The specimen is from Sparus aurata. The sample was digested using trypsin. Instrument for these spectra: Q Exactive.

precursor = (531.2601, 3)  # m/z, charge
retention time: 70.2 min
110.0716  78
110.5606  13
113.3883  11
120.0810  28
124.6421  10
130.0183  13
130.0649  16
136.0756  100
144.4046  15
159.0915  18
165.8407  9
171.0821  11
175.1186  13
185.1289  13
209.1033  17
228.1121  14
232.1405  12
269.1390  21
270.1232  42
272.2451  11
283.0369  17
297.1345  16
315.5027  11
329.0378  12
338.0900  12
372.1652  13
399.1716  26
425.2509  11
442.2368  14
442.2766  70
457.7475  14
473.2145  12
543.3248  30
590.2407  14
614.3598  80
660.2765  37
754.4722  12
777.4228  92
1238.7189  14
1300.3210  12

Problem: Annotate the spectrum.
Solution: 136.0756 -> imm Y, 777.4228 -> y7, 614.3598 -> y6, 110.0716 -> imm H, 442.2766 -> y4, 660.2765 -> b5-H2O, 543.3248 -> y5, 399.1716 -> b6-H2O^2, 159.0915 -> imm W, 209.1033 -> internal AH, 297.1345 -> b2-H2O, 457.7475 -> y8^2, 175.1186 -> y1, 372.1652 -> internal AHY, 232.1405 -> y2, 473.2145 -> internal HYAT, 425.2509 -> y4-NH3

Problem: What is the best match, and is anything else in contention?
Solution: QWYEAHYATPLGR 99%

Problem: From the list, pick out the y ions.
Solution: y1, y2, y4, y5, y6, y7 and y8.

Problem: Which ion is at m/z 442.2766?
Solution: Assignment for m/z 442.2766: y4, i.e. the last 4 residues (PLGR), charge 1+.